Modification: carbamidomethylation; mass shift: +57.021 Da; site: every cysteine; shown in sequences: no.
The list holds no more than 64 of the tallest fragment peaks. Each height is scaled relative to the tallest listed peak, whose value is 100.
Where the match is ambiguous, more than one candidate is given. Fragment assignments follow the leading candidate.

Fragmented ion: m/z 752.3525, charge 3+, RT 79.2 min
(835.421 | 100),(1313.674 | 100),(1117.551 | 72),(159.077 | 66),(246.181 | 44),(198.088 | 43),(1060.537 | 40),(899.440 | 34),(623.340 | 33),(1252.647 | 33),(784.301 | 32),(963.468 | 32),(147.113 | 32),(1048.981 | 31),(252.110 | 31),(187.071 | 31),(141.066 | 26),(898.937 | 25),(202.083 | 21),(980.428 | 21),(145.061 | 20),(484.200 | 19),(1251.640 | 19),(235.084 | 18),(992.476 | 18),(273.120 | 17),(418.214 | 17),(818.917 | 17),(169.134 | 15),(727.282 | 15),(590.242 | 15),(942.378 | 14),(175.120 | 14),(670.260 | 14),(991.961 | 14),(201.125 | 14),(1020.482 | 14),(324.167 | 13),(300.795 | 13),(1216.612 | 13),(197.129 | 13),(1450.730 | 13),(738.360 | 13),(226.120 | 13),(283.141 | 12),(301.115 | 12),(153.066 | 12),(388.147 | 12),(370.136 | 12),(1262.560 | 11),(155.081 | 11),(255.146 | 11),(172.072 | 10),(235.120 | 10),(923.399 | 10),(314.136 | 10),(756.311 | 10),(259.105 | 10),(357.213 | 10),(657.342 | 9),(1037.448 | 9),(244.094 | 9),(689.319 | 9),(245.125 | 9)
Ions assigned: 147.113 -> y1; 246.181 -> y2; 623.340 -> y5; 738.360 -> y6; 835.421 -> y7; 418.214 -> y7²⁺; 963.468 -> y9; 1060.537 -> y10; 1117.551 -> y11; 1216.612 -> y12; 1313.674 -> y13; 657.342 -> y13²⁺; 1450.730 -> y14; 818.917 -> y16²⁺; 898.937 -> y17²⁺; 991.961 -> y19²⁺; 1020.482 -> y20²⁺; 1048.981 -> y21²⁺; 159.077 -> b2; 273.120 -> b4; 942.378 -> b10; 357.213 -> y3-H2O; 141.066 -> b2-H2O; 198.088 -> b3-H2O; 245.125 -> a4; 145.061 -> internal SG; 155.081 -> internal GP; 169.134 -> internal PV-CO; 172.072 -> internal GGG; 187.071 -> internal GE; 197.129 -> internal PV; 202.083 -> internal SGG; 226.120 -> internal PGA; 235.120 -> internal HP; 244.094 -> internal GGE; 259.105 -> internal SGGG; 283.141 -> internal GPGA; 301.115 -> internal GGGE; 314.136 -> internal PDT; 324.167 -> internal SVH; 484.200 -> internal CSVH; 590.242 -> internal PDTFE; 689.319 -> internal PDTFEV; 899.440 -> y17²⁺ iso1
Suggested sequence: ASGGGECSVHPVGPGAPDTFEVK
ID confidence: secure, 99%
Next best: none in contention
Mods: only the fixed ones
Theoretical neutral mass: 2254.0324 Da
Precursor mass error: +1.4 ppm
Matched intensity: 77%
Cleavages seen: 16 of 22
Protein: E3 ubiquitin-protein ligase (Dtx3l, D3Z8X6)
Location: 87-109
Taxon: Rattus norvegicus
Residues the ladder does not order: A1-S2, G5-E6, S8-V9, G15-A16, T19-E21

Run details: organism=Rattus norvegicus. Sample conditions: strain: Sprague-Dawley; material: liver; treatment: disulfiram; dose: 100 mg/kg body weight; medium: standard diet; time: 12 weeks. Digest: trypsin. Instrument: Q Exactive, HCD.